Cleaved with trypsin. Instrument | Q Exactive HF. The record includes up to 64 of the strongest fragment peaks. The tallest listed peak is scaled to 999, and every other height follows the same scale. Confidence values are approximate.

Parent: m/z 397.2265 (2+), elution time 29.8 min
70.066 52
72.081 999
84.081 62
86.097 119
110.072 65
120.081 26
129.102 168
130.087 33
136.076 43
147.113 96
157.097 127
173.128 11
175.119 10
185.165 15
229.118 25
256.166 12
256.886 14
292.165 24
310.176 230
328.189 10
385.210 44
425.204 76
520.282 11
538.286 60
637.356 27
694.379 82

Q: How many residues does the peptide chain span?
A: Residues: 7.

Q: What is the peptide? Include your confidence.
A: VGVIDYK
Confidence: confident

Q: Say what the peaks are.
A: 72.08 Imm-V, 310.18 y2, 129.10 a2, 157.10 b2, 86.10 Imm-L/I, 147.11 y1, 694.38 y6, 425.20 y3, 84.08 Imm-K-17, 538.29 y4, 385.21 GVID internal, 136.08 Imm-Y, 130.09 y1-17, 637.36 y5, 229.12 ID internal, 292.17 y2-18, 256.17 b3, 520.28 y4-18, 328.19 VID internal

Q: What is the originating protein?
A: Small ribosomal subunit protein bS18 (rpsR, A0A4Y3QM23, Microbacterium testaceum), residues 27 to 33; number of other genes with the same peptide: 1.